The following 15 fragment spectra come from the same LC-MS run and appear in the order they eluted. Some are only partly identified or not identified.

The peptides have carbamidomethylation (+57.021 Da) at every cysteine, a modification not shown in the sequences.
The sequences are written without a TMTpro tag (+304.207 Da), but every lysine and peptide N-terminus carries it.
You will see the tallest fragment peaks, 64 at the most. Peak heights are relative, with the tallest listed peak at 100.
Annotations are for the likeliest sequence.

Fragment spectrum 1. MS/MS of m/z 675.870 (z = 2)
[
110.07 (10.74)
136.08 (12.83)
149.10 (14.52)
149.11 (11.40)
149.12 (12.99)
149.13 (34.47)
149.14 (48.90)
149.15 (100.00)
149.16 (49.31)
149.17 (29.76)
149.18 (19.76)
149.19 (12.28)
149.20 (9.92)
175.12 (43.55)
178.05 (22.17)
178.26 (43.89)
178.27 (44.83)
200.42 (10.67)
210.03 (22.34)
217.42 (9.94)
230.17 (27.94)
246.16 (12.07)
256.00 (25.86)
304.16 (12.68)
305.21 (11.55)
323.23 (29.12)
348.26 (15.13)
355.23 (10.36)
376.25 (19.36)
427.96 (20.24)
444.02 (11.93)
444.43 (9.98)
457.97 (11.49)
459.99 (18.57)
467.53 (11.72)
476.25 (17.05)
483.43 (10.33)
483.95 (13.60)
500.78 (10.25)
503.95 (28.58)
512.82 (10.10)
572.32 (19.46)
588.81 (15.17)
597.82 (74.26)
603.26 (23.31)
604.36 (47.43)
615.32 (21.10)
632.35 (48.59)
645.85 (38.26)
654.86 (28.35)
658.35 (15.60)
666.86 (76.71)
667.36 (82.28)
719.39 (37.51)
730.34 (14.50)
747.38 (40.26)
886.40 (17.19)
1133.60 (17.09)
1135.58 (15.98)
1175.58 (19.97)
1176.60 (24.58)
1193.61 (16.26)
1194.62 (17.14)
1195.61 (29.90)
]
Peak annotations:
175.12,y1 +R
304.16,y2 +E
632.35,y5 +TAR
747.38,y6 +D
376.25,b1 +A
604.36,b3 +LD
719.39,b4 +D
1176.60,b8
588.81,b8^2
615.32,y5-NH3
730.34,y6-NH3
348.26,a1
666.86,prec-H2O^2
667.36,prec-NH3^2
305.21,whole tag
Peptide: ALDDTARER (possible, 50%)

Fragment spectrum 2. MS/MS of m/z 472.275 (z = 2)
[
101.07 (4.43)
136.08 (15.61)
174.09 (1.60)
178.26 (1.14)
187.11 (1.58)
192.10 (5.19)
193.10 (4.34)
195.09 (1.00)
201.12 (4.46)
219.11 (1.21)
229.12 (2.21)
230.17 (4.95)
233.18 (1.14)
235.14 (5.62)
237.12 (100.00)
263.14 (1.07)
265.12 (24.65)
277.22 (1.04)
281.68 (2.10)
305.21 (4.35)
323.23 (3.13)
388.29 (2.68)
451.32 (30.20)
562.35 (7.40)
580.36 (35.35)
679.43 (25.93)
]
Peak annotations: none made
Peptide: unassigned

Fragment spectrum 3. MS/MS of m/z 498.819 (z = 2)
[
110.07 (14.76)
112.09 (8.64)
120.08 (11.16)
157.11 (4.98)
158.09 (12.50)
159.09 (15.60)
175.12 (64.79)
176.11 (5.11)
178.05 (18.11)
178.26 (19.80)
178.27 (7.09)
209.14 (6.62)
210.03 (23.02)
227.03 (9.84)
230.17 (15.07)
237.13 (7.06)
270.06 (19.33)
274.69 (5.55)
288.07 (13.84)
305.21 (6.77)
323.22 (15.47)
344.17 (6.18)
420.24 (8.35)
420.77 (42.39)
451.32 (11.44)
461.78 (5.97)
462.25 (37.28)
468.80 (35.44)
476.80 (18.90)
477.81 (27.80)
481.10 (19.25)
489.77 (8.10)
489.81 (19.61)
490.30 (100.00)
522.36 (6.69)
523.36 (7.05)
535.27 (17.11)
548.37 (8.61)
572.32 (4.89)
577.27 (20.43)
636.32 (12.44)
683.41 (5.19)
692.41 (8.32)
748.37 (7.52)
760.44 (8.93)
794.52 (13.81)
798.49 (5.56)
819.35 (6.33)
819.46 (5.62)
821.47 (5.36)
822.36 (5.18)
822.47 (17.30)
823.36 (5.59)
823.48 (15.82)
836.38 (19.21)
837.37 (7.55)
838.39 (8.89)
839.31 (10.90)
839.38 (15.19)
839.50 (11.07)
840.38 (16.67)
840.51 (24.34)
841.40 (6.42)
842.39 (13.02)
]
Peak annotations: none made
Peptide: none found

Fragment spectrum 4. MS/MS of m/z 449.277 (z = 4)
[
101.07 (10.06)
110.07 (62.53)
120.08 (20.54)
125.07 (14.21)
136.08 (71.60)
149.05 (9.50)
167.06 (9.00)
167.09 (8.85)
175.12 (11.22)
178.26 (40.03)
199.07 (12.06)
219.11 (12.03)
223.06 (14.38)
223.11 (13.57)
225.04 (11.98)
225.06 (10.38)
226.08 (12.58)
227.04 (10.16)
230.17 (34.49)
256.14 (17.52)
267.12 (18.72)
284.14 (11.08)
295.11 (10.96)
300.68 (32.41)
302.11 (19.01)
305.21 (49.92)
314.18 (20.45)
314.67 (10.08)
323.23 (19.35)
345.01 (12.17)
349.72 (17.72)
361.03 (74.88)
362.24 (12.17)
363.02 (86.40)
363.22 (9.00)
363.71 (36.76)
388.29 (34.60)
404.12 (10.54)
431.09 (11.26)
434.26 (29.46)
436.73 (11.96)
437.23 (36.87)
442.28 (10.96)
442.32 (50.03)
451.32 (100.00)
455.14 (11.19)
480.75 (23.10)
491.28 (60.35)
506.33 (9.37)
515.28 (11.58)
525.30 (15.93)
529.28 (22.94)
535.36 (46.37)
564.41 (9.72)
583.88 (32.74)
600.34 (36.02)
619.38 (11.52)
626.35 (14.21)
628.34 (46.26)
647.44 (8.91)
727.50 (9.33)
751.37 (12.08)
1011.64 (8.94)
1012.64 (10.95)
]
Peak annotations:
451.32,y1 +K
442.32,y2^2 +K
535.36,y3^2 +W
583.88,y4^2 +P
434.26,b1 +E
491.28,b2 +G
628.34,b3 +H
314.67,b3^2
600.34,a3
110.07,imm. H
305.21,whole tag
Peptide: EGHPWKK (probable, 95%)
Protein: Ermin (Ermn, Q5EBJ4)

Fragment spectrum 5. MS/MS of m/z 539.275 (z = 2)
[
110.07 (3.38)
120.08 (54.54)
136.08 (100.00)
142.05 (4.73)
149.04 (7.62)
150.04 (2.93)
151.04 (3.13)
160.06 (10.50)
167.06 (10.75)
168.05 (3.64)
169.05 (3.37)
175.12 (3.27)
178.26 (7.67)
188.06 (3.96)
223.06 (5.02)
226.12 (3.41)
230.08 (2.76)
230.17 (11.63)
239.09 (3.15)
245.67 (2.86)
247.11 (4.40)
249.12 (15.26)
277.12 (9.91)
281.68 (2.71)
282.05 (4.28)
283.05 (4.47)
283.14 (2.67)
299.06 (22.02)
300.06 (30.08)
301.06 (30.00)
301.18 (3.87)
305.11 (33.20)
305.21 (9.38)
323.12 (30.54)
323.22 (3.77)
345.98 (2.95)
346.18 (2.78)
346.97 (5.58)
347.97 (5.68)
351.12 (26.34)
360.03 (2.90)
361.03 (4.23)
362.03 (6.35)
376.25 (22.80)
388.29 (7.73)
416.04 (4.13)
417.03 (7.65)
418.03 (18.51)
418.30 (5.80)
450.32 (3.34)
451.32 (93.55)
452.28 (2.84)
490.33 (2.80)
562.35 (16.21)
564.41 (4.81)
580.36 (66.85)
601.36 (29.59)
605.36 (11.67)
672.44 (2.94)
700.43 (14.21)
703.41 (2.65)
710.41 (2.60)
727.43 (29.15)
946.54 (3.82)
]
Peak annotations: none made
Peptide: none found

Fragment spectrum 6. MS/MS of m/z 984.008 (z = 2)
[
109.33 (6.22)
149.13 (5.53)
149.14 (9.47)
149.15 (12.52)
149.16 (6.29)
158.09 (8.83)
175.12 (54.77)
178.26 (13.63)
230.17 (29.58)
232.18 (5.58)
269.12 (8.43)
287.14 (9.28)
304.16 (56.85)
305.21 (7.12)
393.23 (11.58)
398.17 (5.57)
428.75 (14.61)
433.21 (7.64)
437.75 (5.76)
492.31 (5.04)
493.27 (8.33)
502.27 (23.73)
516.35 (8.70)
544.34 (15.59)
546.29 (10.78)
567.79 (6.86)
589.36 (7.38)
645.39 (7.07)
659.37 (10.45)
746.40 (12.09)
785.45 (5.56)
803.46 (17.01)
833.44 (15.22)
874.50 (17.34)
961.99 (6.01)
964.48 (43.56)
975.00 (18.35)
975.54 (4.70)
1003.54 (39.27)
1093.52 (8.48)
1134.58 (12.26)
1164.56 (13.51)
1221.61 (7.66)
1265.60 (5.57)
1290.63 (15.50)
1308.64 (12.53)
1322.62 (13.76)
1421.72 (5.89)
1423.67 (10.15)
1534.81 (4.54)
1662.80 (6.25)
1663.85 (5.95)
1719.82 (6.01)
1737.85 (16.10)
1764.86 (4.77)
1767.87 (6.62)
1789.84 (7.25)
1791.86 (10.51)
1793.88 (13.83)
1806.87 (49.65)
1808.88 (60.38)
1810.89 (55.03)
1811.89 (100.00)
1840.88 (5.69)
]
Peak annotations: none made
Peptide: no confident match

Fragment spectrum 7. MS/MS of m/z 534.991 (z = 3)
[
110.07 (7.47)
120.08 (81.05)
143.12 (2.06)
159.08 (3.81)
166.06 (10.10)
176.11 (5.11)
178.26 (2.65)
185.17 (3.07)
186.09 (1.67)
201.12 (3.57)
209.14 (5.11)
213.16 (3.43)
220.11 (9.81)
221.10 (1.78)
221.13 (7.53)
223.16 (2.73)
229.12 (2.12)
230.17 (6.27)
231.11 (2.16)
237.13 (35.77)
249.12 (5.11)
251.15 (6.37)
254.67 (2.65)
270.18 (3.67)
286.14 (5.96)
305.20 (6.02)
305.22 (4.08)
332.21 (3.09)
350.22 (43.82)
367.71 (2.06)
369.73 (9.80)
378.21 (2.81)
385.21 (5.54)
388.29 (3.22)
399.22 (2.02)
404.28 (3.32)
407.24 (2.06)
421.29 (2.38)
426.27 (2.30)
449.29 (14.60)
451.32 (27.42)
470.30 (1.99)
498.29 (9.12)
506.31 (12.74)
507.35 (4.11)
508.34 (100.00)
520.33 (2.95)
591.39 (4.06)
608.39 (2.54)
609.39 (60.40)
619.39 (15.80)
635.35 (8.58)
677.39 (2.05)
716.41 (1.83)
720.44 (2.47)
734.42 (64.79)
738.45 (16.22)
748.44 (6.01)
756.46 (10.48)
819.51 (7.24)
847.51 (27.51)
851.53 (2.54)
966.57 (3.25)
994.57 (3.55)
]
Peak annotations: none made
Peptide: none found

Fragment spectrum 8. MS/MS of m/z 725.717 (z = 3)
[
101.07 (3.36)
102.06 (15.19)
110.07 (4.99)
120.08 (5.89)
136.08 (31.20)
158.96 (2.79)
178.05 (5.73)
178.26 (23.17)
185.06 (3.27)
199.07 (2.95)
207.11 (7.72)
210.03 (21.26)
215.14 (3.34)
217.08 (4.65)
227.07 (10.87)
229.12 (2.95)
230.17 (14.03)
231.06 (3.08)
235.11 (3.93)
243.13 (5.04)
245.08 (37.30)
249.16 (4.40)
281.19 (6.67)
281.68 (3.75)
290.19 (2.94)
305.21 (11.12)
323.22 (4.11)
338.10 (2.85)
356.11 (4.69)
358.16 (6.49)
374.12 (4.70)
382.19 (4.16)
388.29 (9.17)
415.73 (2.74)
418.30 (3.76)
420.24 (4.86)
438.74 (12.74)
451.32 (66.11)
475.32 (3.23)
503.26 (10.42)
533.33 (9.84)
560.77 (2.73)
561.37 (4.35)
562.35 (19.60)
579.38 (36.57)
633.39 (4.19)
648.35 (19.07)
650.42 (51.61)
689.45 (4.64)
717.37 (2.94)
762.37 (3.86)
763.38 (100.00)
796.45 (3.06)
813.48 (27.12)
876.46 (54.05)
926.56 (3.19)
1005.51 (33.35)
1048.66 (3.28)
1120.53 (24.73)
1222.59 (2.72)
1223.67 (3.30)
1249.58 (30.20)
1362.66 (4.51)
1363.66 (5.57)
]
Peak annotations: none made
Peptide: unknown

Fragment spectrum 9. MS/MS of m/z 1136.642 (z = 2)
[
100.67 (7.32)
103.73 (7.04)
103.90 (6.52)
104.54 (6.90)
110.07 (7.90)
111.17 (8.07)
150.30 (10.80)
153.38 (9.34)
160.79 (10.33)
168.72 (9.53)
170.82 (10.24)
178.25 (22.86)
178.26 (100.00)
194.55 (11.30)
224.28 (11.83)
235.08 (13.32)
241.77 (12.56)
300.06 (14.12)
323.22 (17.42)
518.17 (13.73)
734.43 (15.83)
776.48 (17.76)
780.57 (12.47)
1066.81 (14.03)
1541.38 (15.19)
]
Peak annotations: none made
Peptide: unknown

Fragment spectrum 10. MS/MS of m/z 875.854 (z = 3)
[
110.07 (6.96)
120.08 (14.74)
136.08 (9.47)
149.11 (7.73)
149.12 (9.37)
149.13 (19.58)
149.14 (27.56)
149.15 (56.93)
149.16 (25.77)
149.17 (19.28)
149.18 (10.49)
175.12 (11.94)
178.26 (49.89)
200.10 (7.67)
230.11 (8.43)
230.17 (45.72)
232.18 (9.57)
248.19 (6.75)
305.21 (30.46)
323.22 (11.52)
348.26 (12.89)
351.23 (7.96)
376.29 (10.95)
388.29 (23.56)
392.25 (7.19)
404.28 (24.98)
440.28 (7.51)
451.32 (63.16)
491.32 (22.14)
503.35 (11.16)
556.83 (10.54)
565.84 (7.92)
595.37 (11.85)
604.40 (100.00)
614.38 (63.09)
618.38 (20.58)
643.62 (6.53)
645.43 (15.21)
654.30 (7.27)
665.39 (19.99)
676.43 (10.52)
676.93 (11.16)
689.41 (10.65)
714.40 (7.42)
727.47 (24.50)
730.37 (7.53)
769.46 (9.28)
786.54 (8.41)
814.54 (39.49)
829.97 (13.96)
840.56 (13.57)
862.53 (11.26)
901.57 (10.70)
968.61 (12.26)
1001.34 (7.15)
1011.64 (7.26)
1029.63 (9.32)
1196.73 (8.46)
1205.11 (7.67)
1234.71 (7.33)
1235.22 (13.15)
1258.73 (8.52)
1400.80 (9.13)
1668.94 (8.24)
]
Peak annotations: none made
Peptide: no confident match

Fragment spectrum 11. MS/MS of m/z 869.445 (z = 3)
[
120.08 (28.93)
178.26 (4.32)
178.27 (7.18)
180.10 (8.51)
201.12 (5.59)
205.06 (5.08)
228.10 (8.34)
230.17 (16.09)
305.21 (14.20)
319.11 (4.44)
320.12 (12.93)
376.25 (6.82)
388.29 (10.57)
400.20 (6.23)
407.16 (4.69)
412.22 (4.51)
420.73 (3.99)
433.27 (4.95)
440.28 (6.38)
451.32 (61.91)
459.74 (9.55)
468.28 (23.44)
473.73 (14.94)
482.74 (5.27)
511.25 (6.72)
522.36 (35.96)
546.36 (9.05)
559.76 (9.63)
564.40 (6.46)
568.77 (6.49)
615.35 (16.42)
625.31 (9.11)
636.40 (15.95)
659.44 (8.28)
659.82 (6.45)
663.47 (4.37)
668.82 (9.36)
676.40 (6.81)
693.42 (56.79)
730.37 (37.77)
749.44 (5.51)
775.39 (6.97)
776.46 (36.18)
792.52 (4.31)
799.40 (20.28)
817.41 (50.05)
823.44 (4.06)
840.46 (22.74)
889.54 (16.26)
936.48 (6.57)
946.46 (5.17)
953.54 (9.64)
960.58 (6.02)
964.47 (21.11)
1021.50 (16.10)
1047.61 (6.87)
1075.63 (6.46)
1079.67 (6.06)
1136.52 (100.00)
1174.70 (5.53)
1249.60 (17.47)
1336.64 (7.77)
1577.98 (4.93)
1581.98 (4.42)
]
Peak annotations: none made
Peptide: no confident match
Part of the spectrum fits: YFDSFGDLSSASAIM(ox)GNAK (3+, m/z 869.11): y1 451.32, y2 522.36, b2 615.35, y3 636.40, y4 693.42, b3 730.37, b4 817.41, y5 840.46, y6 953.54, b5 964.47, b6 1021.50, b7 1136.52, b8 1249.60, b9 1336.64

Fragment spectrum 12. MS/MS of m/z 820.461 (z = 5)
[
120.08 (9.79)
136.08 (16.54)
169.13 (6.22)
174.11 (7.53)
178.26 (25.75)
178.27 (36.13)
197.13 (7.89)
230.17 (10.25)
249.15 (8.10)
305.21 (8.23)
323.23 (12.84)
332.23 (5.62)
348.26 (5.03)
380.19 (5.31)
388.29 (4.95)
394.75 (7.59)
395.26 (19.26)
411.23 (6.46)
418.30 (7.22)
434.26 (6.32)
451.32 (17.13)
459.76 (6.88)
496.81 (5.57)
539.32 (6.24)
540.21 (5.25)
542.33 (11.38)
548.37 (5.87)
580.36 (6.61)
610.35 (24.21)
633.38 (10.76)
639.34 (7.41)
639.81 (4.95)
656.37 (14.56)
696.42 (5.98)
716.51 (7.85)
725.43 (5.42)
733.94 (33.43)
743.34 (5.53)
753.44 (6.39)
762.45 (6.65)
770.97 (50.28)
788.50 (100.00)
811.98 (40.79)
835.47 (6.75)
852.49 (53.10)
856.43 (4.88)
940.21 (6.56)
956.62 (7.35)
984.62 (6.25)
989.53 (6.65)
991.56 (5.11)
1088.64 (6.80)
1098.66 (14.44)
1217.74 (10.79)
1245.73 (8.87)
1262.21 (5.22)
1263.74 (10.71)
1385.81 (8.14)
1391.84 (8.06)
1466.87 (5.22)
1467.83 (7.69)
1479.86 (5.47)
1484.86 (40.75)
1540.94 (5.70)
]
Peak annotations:
451.32,y1 +K
496.81,y6^2
1088.64,y14^2
1262.21,y17^2 +EAF
940.21,y20^3 +PVV
539.32,b2 +AY
610.35,b3 +A
989.53,b8
348.26,a1
120.08,imm. F
136.08,imm. Y
305.21,whole tag
Peptide: AYAPGGPAYQPVVEAFGTDILHKDGTINRK (probable, 90%)
Protein: Bifunctional coenzyme A synthase (Coasy, Q9DBL7)

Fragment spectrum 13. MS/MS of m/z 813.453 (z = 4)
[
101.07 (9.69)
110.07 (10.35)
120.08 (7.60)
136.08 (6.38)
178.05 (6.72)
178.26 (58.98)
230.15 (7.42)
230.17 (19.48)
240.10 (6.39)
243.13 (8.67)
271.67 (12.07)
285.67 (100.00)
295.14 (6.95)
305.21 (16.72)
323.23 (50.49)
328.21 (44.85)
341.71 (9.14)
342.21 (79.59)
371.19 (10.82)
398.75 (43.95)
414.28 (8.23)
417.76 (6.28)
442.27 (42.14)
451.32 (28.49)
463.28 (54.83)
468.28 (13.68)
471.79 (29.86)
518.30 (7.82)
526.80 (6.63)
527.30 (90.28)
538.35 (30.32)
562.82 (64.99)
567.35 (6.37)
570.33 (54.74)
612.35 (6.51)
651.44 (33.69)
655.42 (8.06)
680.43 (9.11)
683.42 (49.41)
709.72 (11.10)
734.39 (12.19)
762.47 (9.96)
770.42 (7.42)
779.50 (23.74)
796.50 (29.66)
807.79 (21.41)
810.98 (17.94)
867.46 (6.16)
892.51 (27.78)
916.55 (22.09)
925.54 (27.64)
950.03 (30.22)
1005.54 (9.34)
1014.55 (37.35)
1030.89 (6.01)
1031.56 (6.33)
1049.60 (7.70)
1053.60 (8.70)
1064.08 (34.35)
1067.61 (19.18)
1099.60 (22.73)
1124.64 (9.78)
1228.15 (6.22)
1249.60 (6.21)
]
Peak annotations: none made
Peptide: no reliable match

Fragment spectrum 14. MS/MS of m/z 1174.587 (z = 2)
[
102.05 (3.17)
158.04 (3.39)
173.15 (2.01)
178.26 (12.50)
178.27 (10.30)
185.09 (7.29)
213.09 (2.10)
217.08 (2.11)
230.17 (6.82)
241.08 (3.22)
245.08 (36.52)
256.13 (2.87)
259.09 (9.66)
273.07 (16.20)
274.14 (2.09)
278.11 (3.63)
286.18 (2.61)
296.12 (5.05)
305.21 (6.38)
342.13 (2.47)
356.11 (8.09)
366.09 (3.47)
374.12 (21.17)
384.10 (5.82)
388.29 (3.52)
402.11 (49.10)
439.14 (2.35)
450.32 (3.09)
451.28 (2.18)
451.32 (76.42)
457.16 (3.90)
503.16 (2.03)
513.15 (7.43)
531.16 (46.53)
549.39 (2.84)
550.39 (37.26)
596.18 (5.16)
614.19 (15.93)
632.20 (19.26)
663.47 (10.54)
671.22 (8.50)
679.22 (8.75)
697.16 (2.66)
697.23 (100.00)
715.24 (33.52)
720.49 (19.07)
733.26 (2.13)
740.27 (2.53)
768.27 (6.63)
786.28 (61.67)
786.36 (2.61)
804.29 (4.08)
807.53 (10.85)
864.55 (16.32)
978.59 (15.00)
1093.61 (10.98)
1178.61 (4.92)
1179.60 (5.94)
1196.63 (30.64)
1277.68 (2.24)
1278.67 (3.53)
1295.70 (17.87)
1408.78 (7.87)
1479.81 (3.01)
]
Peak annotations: none made
Peptide: no reliable match

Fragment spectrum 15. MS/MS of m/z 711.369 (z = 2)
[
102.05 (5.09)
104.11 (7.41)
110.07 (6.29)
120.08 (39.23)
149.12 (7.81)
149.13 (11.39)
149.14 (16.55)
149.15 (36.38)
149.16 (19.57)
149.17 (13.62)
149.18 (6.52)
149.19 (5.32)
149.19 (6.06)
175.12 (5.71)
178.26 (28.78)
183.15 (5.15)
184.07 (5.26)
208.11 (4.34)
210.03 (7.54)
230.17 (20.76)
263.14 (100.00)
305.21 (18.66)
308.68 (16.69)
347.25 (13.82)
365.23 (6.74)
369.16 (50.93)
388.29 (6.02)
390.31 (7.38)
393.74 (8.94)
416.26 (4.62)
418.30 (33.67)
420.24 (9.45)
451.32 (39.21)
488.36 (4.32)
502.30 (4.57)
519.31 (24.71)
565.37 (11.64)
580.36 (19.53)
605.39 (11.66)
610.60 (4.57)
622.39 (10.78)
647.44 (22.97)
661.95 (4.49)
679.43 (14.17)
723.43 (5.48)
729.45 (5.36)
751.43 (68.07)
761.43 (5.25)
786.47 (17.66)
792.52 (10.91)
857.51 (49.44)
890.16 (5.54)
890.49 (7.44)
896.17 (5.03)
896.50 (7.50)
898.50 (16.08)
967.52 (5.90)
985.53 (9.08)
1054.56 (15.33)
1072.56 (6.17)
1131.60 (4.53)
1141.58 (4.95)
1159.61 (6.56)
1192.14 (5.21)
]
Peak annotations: none made
Peptide: no peptide assigned

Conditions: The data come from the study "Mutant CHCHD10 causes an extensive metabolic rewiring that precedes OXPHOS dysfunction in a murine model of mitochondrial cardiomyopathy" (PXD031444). Sample source (organism): Mus musculus. Sample details: material: heart. Enzymatic digestion was performed using trypsin. The instrument was Orbitrap Fusion Lumos, and the fragmentation method was HCD.